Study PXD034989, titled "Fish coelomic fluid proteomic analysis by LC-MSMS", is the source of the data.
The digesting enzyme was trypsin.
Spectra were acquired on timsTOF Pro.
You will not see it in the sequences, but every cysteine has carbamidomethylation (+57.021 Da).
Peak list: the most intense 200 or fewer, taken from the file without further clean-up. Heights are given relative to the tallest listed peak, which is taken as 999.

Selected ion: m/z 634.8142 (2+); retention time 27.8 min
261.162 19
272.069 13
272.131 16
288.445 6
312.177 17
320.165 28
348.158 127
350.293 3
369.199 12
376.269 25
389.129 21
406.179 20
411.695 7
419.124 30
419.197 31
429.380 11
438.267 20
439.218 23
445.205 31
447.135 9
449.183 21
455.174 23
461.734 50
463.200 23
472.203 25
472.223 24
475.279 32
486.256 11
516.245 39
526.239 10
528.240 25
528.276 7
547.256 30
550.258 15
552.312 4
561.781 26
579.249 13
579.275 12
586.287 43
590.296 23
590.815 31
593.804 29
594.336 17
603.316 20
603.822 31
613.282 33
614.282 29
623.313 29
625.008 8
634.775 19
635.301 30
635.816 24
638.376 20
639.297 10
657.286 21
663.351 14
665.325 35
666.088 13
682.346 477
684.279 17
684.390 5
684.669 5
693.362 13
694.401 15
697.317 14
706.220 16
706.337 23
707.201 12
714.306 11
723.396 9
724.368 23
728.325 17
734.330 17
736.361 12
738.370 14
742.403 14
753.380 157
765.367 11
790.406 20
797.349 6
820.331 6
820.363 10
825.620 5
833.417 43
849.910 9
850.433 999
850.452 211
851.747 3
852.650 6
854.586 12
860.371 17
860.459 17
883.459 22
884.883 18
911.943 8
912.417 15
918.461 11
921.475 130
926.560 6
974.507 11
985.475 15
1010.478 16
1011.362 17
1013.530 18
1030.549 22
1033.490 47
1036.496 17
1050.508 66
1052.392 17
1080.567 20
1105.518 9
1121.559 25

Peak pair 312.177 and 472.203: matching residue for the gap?
The gap equals 160.026 and corresponds to cysteine (C) with carbamidomethylation, which has a residue mass of 160.031.

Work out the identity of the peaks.
312.177 (y2); 320.165 (a3); 348.158 (b3); 419.197 (b4); 455.174 (y3-NH3); 472.203 (y3); 516.245 (b5); 665.325 (y5-NH3); 682.346 (y5); 736.361 (y6-NH3); 753.380 (y6); 833.417 (y7-NH3); 850.433 (y7); 921.475 (y8); 1033.490 (y9-NH3); 1050.508 (y9); 1121.559 (y10)

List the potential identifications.
FAEAPAPLCHR
Confidence in the match: confident
Runners-up: n/a

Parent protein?
SE-cephalotoxin-like (LOC116055156, A0A8C9YIH3, Sander lucioperca), residues 437 to 447.

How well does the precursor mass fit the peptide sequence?
The mass error is +0.5 ppm, as the calculated m/z is 634.8139.